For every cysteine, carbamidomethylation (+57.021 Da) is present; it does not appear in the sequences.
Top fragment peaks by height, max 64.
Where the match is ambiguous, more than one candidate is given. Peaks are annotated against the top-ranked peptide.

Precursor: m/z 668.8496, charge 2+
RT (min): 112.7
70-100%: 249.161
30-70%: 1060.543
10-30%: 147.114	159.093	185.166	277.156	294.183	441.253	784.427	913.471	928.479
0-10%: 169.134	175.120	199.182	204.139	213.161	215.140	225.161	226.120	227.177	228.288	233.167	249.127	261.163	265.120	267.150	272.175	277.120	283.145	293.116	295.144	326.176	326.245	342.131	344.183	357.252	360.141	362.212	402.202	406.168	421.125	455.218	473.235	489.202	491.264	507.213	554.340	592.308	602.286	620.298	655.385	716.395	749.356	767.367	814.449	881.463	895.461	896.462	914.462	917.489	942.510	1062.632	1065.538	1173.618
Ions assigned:
mz,ion
147.114,y1
215.140,int TL
233.167,int IF-28
249.127,int FE-28
249.161,a2
261.163,int IF
267.150,int FF-28
277.120,int FE
277.156,b2
294.183,y2
295.144,int FF
326.176,int ETL-18
342.131,int EET-18
344.183,int ETL
360.141,int EET
362.212,int TLF
441.253,y3
507.213,int FEET
554.340,y4
655.385,y5
784.427,y6
895.461,y7-18
896.462,y7-18 iso1
913.471,y7
1060.543,y8
1173.618,y9
Best match: YIFEETLFFK, confident
PTMs: none
Theoretical neutral mass: 1335.6751 Da
Intensity explained: 64%
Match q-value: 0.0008
Species: Bombyx mori
Neutral mass: 1335.685 Da
Order not fixed by the main ion series: none

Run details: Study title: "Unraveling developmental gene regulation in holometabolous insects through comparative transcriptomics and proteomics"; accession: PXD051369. This one is from Bombyx mori. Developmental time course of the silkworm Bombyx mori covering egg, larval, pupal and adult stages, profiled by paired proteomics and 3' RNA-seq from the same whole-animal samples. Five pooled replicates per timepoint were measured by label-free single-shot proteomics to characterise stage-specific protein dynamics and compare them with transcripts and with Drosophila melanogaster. Recorded for this sample: material: whole animal; time: egg, freshly laid (white); stage: egg. The sample was digested using trypsin. Instrument: Orbitrap Exploris 480; fragmentation: HCD.